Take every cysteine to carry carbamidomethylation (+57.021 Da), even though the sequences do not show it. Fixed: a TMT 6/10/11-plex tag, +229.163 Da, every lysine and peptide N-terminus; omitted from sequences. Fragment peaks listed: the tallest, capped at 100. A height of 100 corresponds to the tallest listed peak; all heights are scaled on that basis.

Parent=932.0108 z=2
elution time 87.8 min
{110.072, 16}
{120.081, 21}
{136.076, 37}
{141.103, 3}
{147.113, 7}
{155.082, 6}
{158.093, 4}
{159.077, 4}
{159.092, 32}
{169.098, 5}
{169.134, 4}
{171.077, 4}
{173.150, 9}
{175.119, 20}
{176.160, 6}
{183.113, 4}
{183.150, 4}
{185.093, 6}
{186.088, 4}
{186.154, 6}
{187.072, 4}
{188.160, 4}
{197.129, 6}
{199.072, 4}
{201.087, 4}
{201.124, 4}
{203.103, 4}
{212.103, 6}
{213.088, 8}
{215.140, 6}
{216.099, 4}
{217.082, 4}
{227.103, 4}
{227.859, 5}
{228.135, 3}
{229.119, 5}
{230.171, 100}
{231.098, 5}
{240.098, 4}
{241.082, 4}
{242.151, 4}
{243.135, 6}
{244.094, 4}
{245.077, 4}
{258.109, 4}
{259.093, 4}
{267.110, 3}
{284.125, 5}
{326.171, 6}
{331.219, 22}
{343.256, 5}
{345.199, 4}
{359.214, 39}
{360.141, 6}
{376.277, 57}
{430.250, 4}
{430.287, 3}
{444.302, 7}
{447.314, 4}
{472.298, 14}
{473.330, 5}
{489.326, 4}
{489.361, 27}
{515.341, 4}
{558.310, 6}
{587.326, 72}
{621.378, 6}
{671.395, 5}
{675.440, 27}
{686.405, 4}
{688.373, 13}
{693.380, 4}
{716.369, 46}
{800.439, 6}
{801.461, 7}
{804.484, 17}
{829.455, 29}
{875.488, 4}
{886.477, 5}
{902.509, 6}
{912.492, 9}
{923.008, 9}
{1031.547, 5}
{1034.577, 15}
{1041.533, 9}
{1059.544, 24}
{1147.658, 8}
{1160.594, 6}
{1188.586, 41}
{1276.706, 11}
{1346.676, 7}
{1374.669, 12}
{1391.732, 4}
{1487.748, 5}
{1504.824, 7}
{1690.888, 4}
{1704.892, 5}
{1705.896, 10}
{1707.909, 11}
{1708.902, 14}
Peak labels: {"y1+ +K": 376.277, "y2+ +L": 489.361, "y3+ +W": 675.440, "y4+ +E": 804.484, "y6+ +TE": 1034.577, "y7+ +L": 1147.658, "y8+ +E": 1276.706, "y9+ +D": 1391.732, "y10+ +L": 1504.824, "b1+ +E": 359.214, "b2+ +L": 472.298, "b3+ +D": 587.326, "b4+ +E": 716.369, "b5+ +L": 829.455, "b7+ +TE": 1059.544, "b8+ +E": 1188.586, "b9+ +W": 1374.669, "b10+ +L": 1487.748, "b6-H2O+": 912.492, "b7-H2O+": 1041.533, "a1+": 331.219, "a2+": 444.302, "a4+": 688.373, "a5+": 801.461, "a7+": 1031.547, "a8+": 1160.594, "a9+": 1346.676, "precursor-H2O++": 923.008, "int(LT-H2O)": 197.129, "int(LD-CO)": 201.124, "int(TE-CO)": 203.103, "int(TE-H2O)": 213.088, "int(LT)": 215.140, "int(DE-CO)": 217.082, "int(LD)": 229.119, "int(TE)": 231.098, "int(EE-H2O)": 241.082, "int(EL)": 243.135, "int(DE)": 245.077, "int(EE)": 259.093, "int(TEE)": 360.141, "immonium W": 159.092, "intact tag": 230.171}
Likeliest peptide: ELDELTEEWLK (99%)
Modifications: only the fixed ones; Monoisotopic mass: 1862.0079 Da; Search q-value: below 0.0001; Protein: Glia maturation factor (GMF, Q9VJL6)

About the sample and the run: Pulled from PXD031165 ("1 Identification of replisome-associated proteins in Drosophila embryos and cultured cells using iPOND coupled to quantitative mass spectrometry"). The sample is from Drosophila melanogaster. Peptides were produced with trypsin as the protease. Fragmentation = HCD.